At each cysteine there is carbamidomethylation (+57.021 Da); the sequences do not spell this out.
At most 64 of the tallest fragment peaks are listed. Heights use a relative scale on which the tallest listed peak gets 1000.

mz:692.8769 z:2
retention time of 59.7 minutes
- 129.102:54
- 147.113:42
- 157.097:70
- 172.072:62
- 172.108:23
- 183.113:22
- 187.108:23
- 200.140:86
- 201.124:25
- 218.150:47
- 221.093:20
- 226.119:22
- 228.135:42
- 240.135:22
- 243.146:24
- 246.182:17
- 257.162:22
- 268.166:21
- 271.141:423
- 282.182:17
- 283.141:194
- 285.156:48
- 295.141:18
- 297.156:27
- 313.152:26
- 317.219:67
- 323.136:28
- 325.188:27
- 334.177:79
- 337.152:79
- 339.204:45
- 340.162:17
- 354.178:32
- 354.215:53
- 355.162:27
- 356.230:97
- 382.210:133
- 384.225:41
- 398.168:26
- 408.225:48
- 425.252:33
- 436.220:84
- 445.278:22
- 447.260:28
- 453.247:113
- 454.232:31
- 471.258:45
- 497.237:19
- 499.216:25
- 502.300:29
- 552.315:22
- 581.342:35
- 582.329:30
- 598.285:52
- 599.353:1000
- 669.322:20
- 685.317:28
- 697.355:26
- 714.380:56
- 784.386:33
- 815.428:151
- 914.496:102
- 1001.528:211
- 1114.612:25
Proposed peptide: VGNLSVTDPGQVAK - very strong
Mods: none | Error: +2.5 ppm | Share of listed intensity explained: 76% | Backbone bonds with an ion: 12 of 13 | Taxon: Fusobacterium nucleatum | Neutral mass: 1383.739 Da | Order taken from the database: V1-G2
Marked peaks:
- 129.102:54 [a(2)+]
- 147.113:42 [y(1)+]
- 157.097:70 [b(2)+]
- 172.072:62 [internal GN]
- 172.108:23 [n/a]
- 183.113:22 [n/a]
- 187.108:23 [internal SV]
- 200.140:86 [y(2)-H2O+]
- 201.124:25 [y(2)-NH3+]
- 218.150:47 [y(2)+]
- 221.093:20 [n/a]
- 226.119:22 [n/a]
- 228.135:42 [internal NL]
- 240.135:22 [n/a]
- 243.146:24 [a(3)+]
- 246.182:17 [n/a]
- 257.162:22 [n/a]
- 268.166:21 [n/a]
- 271.141:423 [b(3)+]
- 282.182:17 [n/a]
- 283.141:194 [internal PGQ]
- 285.156:48 [internal GNL]
- 295.141:18 [n/a]
- 297.156:27 [n/a]
- 313.152:26 [n/a]
- 317.219:67 [y(3)+]
- 323.136:28 [n/a]
- 325.188:27 [n/a]
- 334.177:79 [n/a]
- 337.152:79 [n/a]
- 339.204:45 [n/a]
- 340.162:17 [n/a]
- 354.178:32 [n/a]
- 354.215:53 [n/a]
- 355.162:27 [n/a]
- 356.230:97 [a(4)+]
- 382.210:133 [internal PGQV]
- 384.225:41 [b(4)+]
- 398.168:26 [internal DPGQ]
- 408.225:48 [n/a]
- 425.252:33 [n/a]
- 436.220:84 [n/a]
- 445.278:22 [y(4)+]
- 447.260:28 [n/a]
- 453.247:113 [b(5)-H2O+]
- 454.232:31 [b(5)-NH3+]
- 471.258:45 [b(5)+]
- 497.237:19 [n/a]
- 499.216:25 [n/a]
- 502.300:29 [y(5)+]
- 552.315:22 [b(6)-H2O+]
- 581.342:35 [n/a]
- 582.329:30 [y(6)-NH3+]
- 598.285:52 [n/a]
- 599.353:1000 [y(6)+]
- 669.322:20 [n/a]
- 685.317:28 [n/a]
- 697.355:26 [y(7)-NH3+]
- 714.380:56 [y(7)+]
- 784.386:33 [n/a]
- 815.428:151 [y(8)+]
- 914.496:102 [y(9)+]
- 1001.528:211 [y(10)+]
- 1114.612:25 [y(11)+]

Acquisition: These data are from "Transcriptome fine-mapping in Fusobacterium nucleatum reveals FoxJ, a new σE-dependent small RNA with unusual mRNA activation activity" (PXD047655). The sample was prepared from Fusobacterium nucleatum subsp. nucleatum ATCC 23726. Conditions of this sample: strain: ATCC 23726; material: cells; genome: NZ_CP028109.1. The protease used was trypsin. How were the spectra acquired? On Orbitrap Fusion, using HCD.